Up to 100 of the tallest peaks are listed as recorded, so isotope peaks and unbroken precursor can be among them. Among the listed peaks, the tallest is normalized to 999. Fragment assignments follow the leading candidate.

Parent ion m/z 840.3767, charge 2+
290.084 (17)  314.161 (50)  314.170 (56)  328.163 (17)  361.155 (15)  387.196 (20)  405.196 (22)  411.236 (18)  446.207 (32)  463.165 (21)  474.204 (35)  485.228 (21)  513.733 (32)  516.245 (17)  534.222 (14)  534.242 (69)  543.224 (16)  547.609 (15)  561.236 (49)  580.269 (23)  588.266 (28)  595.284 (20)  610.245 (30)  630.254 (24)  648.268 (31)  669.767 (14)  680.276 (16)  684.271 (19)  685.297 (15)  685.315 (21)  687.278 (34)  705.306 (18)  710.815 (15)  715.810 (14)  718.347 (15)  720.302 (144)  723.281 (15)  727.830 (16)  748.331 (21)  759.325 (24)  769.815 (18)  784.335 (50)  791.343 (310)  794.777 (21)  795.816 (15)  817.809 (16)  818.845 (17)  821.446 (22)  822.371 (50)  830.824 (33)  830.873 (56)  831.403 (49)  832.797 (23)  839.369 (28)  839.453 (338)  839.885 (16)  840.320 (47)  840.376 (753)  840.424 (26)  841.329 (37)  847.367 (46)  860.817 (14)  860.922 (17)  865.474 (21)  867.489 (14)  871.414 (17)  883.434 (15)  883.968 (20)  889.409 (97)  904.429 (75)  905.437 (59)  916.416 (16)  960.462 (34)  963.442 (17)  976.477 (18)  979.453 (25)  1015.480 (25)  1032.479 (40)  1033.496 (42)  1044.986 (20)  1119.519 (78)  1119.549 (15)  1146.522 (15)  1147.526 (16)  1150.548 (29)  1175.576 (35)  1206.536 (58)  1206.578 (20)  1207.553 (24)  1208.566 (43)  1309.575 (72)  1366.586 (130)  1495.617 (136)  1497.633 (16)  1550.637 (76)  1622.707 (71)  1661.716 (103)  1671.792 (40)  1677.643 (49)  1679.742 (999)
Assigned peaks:
* 405.196 = y3+
* 534.242 = y4+
* 720.302 = y5+
* 791.343 = y6+
* 904.429 = y7+
* 1032.479 = y8+
* 1119.519 = y9+
* 1206.536 = y10+
* 1366.586 = y11+
* 1495.617 = y12+
* 748.331 = y12++
* 314.170 = b3+
* 474.204 = b4+
* 561.236 = b5+
* 648.268 = b6+
* 889.409 = b8+
* 960.462 = b9+
* 1146.522 = b10+
* 387.196 = y3-H2O+
* 1015.480 = y8-NH3+
* 543.224 = b5-H2O+
* 630.254 = b6-H2O+
* 871.414 = b8-H2O+
* 446.207 = a4+
* 840.376 = parent++
* 1679.742 = parent+
* 905.437 = y7+ isotope
* 1147.526 = b10+ isotope
Rank 1: IAEC[Carbamidomethyl]SSQLAE[Carbamidomethyl]EEEK, very likely
PTMs: carbamidomethylation on C4 and carbamidomethylation on E10
Formula: C67H110N18O30S
Monoisotopic mass: 1678.7356 Da
Mass error: +1.9 ppm
Explained intensity: 59%
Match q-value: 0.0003
Neutral mass: 1678.739 Da
Order taken from the database: I1-A2, E12-K14

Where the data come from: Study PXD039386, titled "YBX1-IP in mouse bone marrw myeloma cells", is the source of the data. The analysed material came from Mus musculus. Recorded for this sample: material: bone marrow myeloma cells; treatment: immunoprecipitation with anti-YBX1 antibody; extract: YBX1 immunoprecipitate, in-gel trypsin digest. Proteins were digested with trypsin. Setup: Q Exactive HF, CID.